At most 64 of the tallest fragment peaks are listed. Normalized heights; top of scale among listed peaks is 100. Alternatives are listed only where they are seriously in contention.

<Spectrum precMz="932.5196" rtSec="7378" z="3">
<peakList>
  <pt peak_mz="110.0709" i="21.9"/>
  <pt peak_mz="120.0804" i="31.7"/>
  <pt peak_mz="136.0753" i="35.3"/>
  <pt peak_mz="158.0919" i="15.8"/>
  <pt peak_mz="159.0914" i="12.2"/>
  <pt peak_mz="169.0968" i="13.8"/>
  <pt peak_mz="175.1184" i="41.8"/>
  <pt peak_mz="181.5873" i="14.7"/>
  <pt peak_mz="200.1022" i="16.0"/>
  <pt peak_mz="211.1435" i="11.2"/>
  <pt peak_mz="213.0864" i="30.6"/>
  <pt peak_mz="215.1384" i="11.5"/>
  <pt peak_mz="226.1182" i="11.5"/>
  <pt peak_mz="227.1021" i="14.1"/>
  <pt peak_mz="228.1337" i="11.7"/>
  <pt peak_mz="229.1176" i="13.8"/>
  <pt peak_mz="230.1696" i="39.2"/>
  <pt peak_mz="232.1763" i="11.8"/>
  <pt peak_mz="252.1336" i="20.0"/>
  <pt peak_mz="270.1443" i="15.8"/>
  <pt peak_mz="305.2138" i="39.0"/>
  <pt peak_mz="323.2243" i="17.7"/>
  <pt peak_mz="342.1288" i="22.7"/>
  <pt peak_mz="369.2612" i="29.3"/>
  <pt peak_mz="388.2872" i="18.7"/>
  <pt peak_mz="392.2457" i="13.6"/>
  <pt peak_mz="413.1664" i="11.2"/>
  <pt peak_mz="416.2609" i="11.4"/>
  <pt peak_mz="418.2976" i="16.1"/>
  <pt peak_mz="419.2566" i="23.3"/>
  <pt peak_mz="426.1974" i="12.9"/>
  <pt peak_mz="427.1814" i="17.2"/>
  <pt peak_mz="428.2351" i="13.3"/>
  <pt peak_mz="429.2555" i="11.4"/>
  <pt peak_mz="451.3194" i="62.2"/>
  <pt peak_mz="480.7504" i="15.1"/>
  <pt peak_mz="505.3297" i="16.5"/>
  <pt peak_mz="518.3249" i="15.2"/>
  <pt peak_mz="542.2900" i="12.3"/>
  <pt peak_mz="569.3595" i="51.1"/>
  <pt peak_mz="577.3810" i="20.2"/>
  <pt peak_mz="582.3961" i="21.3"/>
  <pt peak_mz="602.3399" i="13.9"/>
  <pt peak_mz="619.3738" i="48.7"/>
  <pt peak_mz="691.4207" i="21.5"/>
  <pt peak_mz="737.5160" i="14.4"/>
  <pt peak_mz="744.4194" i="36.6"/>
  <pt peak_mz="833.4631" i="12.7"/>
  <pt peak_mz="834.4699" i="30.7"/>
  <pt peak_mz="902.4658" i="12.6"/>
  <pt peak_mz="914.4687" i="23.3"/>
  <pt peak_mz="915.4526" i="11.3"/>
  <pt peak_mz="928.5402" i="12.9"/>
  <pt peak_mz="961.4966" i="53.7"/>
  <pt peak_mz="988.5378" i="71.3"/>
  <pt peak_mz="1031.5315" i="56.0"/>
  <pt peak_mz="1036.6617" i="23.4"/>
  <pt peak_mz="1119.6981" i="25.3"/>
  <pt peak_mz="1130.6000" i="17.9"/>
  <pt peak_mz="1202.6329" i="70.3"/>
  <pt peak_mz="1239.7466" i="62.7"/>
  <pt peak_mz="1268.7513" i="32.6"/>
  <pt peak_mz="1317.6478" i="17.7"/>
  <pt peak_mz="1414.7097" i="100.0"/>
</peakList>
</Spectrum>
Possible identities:
#1 [TMTpro]-K[TMTpro]PTTTMIPDVDC[Carbamidomethyl]LLWAIGR, probability 0.99
Mods: a TMTpro tag on the N-terminus, a TMTpro tag on K1 and carbamidomethylation on C12 | Precursor mass error: -0.0 ppm | Backbone bonds with an ion: 11 of 18 | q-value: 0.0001 | Protein's organism: Mus musculus | Stretches of unproven order: P2-T4, V10-D11, C12-L14, A16-G18
Fragment matches: {"1414.71": "y12", "988.54": "y8", "1202.63": "y10", "569.36": "b5^2+", "175.12": "y1", "305.21": "intact tag", "1268.75": "b6", "369.26": "b1^2+", "1119.70": "b5-H2O", "1036.66": "b4", "691.42": "b7^2+", "1317.65": "y11", "427.18": "internal PDVD", "158.09": "y1-NH3", "737.52": "b1", "602.34": "y5", "159.09": "immonium W", "416.26": "y4"}

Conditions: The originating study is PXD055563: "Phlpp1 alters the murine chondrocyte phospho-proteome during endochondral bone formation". Species of origin: Mus musculus. The sample: material: chondrocytes; extract: total protein (unenriched); fraction: 08. The protease here was trypsin. Instrument used: Orbitrap Fusion Lumos.